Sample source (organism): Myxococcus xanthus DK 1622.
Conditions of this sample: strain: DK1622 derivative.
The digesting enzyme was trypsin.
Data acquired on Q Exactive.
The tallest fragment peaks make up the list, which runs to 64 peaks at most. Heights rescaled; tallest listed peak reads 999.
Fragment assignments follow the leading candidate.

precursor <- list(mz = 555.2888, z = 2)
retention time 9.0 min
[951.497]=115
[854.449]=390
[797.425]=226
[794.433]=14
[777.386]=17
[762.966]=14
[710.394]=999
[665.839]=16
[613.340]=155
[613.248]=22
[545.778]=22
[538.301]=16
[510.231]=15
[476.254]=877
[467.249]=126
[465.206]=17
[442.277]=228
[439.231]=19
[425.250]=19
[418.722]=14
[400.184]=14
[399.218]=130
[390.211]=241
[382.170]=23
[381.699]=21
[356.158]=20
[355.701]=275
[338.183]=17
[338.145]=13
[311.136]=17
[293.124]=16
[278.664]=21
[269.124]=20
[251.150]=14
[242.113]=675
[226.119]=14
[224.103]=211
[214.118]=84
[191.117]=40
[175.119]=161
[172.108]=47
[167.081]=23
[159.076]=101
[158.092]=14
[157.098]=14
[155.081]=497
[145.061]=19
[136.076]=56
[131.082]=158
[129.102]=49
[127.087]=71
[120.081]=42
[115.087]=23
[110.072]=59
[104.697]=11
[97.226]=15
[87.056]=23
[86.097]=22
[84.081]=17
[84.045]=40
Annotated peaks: y1 = 175.119, y4 = 442.277, y6 = 613.340, y7 = 710.394, y7²⁺ = 355.701, y8 = 797.425, y8²⁺ = 399.218, y9 = 854.449, y10 = 951.497, y10²⁺ = 476.254, b2 = 159.076, b5 = 400.184, y1-NH3 = 158.092, y4-NH3 = 425.250, y8-H2O²⁺ = 390.211, y9-H2O²⁺ = 418.722, y10-H2O²⁺ = 467.249, b5-H2O = 382.170, a2 = 131.082, internal-PG-CO = 127.087, internal-GS = 145.061, internal-PG = 155.081, internal-PGS-H2O = 224.103, internal-APG = 226.119, internal-PGS = 242.113, internal-PGN = 269.124, internal-SPGN = 356.158, internal-PGSPGN = 510.231, imm N = 87.056
Shortlist: {"SAPGSPGNPAVR": "very strong, 99%"}
PTMs: none; Chemical formula: C46H76N16O16; Mass error: +0.5 ppm; Matched intensity: 88%; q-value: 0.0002; Protein: Cobalt-zinc-cadmium resistance protein (MXAN_0985, Q1DDM7); Order not shown by the fragments: S1-A2, G7-N8, P9-V11